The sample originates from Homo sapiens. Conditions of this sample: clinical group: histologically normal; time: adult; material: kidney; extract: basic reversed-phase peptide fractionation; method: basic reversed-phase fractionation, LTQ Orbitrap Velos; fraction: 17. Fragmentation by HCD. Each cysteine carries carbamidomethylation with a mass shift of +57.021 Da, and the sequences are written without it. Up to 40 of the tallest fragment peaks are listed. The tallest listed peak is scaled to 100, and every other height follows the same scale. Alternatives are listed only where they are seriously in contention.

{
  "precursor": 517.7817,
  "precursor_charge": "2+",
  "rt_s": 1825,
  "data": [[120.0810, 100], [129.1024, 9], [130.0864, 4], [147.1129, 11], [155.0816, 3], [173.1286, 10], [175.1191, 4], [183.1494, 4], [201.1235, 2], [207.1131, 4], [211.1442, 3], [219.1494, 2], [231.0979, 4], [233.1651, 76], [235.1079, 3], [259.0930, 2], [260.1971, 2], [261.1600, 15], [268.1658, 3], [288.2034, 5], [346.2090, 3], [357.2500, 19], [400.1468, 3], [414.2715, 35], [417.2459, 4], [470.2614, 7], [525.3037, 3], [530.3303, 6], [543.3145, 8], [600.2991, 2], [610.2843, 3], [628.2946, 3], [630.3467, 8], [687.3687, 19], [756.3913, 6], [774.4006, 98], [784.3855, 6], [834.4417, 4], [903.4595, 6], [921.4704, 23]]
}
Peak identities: imm. F at 120.0810; y1-H2O+ at 129.1024; y1-NH3+ at 130.0864; y1+ at 147.1129; int GP at 155.0816; int PL-CO at 183.1494; int FS-CO at 207.1131; int PL at 211.1442; a2+ at 233.1651; int FS at 235.1079; y2+ at 260.1971; b2+ at 261.1600; int GPL at 268.1658; y3+ at 357.2500; y4+ at 414.2715; y5-H2O+ at 525.3037; y5+ at 543.3145; y6+ at 630.3467; y7+ at 687.3687; y8-H2O+ at 756.3913; y8+ at 774.4006; y9-H2O+ at 903.4595; y9+ at 921.4704
Suggested sequence: LFSGSEGPLK (high)
Modifications: none
Molecular formula: C47H75N11O15
Share of listed intensity explained: 87%
Cleavages seen: 9 of 9
Protein: Collagen alpha-1(XVIII) chain (COL18A1, P39060)
Species: Homo sapiens
Order not shown by the fragments: none